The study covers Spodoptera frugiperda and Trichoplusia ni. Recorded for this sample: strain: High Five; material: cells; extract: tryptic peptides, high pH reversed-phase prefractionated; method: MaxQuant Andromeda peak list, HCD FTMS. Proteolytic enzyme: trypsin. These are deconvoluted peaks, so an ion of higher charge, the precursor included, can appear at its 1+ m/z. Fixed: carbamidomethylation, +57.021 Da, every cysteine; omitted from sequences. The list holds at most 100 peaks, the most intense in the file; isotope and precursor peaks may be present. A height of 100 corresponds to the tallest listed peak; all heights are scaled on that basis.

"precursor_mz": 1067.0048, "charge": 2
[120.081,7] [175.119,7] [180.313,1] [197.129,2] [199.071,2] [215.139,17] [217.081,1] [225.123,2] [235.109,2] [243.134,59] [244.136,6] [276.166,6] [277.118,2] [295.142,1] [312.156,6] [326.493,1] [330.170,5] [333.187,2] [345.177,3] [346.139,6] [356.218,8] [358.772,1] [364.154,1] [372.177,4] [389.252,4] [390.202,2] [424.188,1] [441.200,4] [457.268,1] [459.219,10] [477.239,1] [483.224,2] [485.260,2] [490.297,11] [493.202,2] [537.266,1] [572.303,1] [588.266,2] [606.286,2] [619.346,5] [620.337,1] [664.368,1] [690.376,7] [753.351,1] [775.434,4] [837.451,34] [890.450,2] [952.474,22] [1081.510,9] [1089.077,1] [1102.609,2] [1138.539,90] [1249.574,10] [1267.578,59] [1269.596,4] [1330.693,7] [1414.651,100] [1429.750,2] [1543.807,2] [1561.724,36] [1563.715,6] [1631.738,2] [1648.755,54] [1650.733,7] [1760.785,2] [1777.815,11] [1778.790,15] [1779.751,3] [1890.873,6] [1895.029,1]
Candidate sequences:
1) IEIESFFEGEDFAETLTR [99%]
Molecular formula: C96H141N21O34 | Monoisotopic mass: 2131.9950 Da | Share of listed intensity explained: 84%
Peak annotations:
- y(12), 1414.651
- y(10), 1138.539
- b(2), 243.134
- y(11), 1267.578
- y(14), 1648.755
- y(13), 1561.724
- y(7), 837.451
- y(8), 952.474
- a(2), 215.139
- y(4), 490.297
- y(15), 1777.815
- y(11)-H2O, 1249.574
- y(9), 1081.510
- b(3), 356.218
- y(6), 690.376
- F immonium, 120.081
- y(1), 175.119
- y(2), 276.166
- b(2) iso1, 244.136
- y(16), 1890.873
- y(5), 619.346
- internal EIE, 372.177
- y(3), 389.252
- b(2)-H2O, 225.123
- internal ES-H2O, 199.071
- y(15)-NH3, 1760.785
- internal FE, 277.118
- b(4), 485.260
- internal SF, 235.109
- y(14)-NH3, 1631.738
- b(5), 572.303
- a(4), 457.268
- internal FFE, 424.188
- internal ES, 217.081
- internal FF, 295.142